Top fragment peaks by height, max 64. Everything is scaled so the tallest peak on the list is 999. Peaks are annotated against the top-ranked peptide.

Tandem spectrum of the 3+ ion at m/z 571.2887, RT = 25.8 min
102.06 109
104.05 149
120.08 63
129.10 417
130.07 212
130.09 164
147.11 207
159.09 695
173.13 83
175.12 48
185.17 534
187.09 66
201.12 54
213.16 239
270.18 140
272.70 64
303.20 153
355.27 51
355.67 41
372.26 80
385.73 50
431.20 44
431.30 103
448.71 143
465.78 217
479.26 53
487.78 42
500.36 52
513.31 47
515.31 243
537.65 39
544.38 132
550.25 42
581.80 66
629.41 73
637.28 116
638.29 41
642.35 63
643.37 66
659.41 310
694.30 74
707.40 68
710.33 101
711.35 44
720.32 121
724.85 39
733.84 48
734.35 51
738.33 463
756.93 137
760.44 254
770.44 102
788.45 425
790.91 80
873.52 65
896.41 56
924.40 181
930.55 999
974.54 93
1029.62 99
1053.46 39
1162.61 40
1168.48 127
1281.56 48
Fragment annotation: y1 +K at 147.11, y3 +GV at 303.20, y4 +K at 431.30, y5 +L at 544.38, y5(2+) at 272.70, y6 +D at 659.41, y7 +E at 788.45, y8 +W at 974.54, y8(2+) at 487.78, y10 +ST at 1162.61, y10(2+) at 581.80, y13(2+) +DRF at 790.91, b4 at 550.25, b5 +S at 637.28, b6 +T at 738.33, b7 +W at 924.40, b8 +E at 1053.46, b9 +D at 1168.48, b10 +L at 1281.56, b12(2+) +KG at 733.84, y1-H2O at 129.10, y1-NH3 at 130.09, y7-H2O at 770.44, y7-H2O(2+) at 385.73, y8-NH3(2+) at 479.26, b6-H2O at 720.32, b12-H2O(2+) at 724.85, a6 at 710.33, a7 at 896.41, E immonium at 102.06, M immonium at 104.05, F immonium at 120.08, W immonium at 159.09
Best hit: MDRFSTWEDLKGVK
Confidence: 99%
Other possibilities: none close
Modified residues: none
Chemical formula: C76H118N20O23S
Theoretical neutral mass: 1710.8399 Da
Mass error: +2.5 ppm
Cleavages seen: 11 of 13
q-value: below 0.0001
Protein: Creatinine amidohydrolase (SAMN02745219_03014, A0A1M6KZN3)
Location: 1-14
Observed mass: 1710.844 Da

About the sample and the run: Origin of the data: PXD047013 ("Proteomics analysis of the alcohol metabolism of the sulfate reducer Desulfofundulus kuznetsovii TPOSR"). Derived from Desulfofundulus sp. TPOSR. The sample: strain: TPOSR (DSM 110707); genome: GCF_011393055.1; material: cells; treatment: lactate (20 mM) as electron donor; time: mid-exponential phase. Protease: trypsin. Mass spectrometer: Orbitrap Exploris 480. Fragmentation method: HCD.